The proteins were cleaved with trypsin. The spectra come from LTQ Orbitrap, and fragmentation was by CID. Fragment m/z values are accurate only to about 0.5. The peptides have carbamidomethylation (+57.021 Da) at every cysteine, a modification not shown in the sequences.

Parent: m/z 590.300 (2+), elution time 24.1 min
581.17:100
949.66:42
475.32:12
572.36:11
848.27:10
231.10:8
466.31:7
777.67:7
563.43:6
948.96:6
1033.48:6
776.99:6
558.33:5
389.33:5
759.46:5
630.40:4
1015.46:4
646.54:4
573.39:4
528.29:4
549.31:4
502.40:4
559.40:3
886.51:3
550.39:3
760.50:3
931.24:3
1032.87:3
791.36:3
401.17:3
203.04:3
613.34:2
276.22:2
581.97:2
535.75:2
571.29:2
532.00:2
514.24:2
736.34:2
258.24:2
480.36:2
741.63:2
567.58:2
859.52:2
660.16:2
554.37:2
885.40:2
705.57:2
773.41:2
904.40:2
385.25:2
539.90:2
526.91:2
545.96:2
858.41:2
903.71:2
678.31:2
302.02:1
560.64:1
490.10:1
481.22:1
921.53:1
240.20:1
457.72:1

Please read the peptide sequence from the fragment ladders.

For precursor m/z 590.300 and charge 2+: neutral mass 1178.585 Da.

The y ions, taken from the C-terminus, build up from water plus a proton (19.018):
y2 276.22: +257.20 = a gap (could be A + W, or C(+57.02) + P, or E + K/Q, or R + T, in either order)
y3 389.33: +113.11 = L/I
y4 502.40: +113.07 = L/I
y5 630.40: +128.00 = K/Q
y7 848.27: +217.87 = a gap (could be A + F, or A + M(+15.99), or M + S, in either order)
y8 949.66: +101.39 = T
Last y ion to whole peptide (MH+): 229.93 = a gap (could be D + D, or E + T, or M + V, in either order)

With a proton (1.007) as the starting point, the b ladder from the N-terminus reads:
b2 231.10: +230.09 = a gap (could be D + D, or E + T, or M + V, in either order)
b? 791.36: +560.26 = a gap, not read here
b? 1033.48: +242.12 = a gap (could be E + L/I, or K/Q + N, in either order)
From the last b ion up to MH+ less water: 128.10 = K/Q

Between the cleavages of b 1033.48 and y 276.22, by the precursor mass: 129.10 = E

Result: (230.09 Da)T(217.87 Da)(K/Q)LLE(K/Q), incomplete where a mass is shown. Any L could be I.

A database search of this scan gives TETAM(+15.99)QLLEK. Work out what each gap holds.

The gap of 230.09 is TE, calculated 230.090.
The gap of 217.87 is AM(+15.99), calculated 218.073.
Whole peptide: calculated 1178.585 Da, measured 1178.585.

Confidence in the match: 99%
Peak annotations: 276.22: y2, 389.33: y3, 502.40: y4, 630.40: y5, 848.27: y7, 949.66: y8, 475.32: y8(2+), 231.10: b2, 791.36: b7, 1033.48: b9, 613.34: y5-17, 759.46: y6-18, 886.51: b8-18, 1015.46: b9-18, 203.04: a2, 581.17: precursor-18(2+)